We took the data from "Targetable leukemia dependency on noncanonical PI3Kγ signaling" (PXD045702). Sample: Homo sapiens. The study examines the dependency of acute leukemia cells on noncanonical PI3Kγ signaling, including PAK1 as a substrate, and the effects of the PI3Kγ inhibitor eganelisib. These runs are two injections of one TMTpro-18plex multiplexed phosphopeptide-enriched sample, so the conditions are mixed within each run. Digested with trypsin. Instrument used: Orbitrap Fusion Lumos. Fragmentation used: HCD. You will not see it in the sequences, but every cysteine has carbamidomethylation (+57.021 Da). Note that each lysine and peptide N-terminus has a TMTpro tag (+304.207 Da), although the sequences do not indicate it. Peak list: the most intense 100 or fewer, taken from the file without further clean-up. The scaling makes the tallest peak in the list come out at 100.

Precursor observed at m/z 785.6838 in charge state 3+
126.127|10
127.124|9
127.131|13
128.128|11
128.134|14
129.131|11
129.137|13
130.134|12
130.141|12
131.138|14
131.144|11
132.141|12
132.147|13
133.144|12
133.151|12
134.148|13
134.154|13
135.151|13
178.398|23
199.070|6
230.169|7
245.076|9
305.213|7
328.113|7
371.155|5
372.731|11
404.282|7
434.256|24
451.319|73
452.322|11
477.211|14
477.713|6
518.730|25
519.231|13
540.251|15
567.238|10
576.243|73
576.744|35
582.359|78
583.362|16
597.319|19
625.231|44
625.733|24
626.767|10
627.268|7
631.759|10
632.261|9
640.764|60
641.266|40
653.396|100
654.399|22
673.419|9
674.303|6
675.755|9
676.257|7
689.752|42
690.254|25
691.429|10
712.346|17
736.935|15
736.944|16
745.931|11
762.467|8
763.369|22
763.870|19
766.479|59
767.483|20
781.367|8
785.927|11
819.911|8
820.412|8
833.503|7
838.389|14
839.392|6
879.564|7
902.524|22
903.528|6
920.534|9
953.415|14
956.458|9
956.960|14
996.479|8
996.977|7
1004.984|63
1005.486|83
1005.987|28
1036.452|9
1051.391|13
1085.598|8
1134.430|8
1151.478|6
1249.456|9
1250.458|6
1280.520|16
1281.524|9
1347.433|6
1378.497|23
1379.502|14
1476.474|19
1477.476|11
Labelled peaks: [(653.396, "y3"), (582.359, "y2"), (451.319, "y1"), (766.479, "y4"), (641.266, "y13+++"), (434.256, "b1"), (1378.497, "b9-H3PO4"), (654.399, "y3 isotope"), (767.483, "y4 isotope"), (1476.474, "b9"), (597.319, "b2"), (712.346, "b3"), (583.362, "y2 isotope"), (953.415, "b6-H3PO4"), (1379.502, "b9-H3PO4 isotope"), (128.134, "tag reporter"), (838.389, "b5-H3PO4"), (131.138, "tag reporter"), (1051.391, "b6"), (129.137, "tag reporter"), (132.147, "tag reporter"), (127.131, "tag reporter"), (134.148, "tag reporter"), (134.154, "tag reporter"), (135.151, "tag reporter"), (133.144, "tag reporter"), (133.151, "tag reporter"), (132.141, "tag reporter"), (130.141, "tag reporter"), (130.134, "tag reporter"), (129.131, "tag reporter"), (128.128, "tag reporter"), (452.322, "y1 isotope"), (131.144, "tag reporter"), (1477.476, "b9 isotope"), (126.127, "tag reporter"), (127.124, "tag reporter"), (1249.456, "b8-H3PO4"), (781.367, "b4-H3PO4"), (1134.430, "b7-H3PO4"), (879.564, "y5"), (305.213, "whole tag"), (839.392, "b5-H3PO4 isotope"), (1250.458, "b8-H3PO4 isotope"), (1347.433, "b8")]
Call: EYDS(ph)GDT(ph)DEIIAMK
Posterior probability: 0.99
Modifications: phosphorylation on S4 and phosphorylation on T7; Calculated monoisotopic mass: 2354.0287 Da; Precursor mass error: +0.4 ppm; Matched intensity: 47%; Cleavages seen: 10 of 13; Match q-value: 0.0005; Taxon: Homo sapiens; Residues whose order the peaks leave open: S4-D6, T7-D8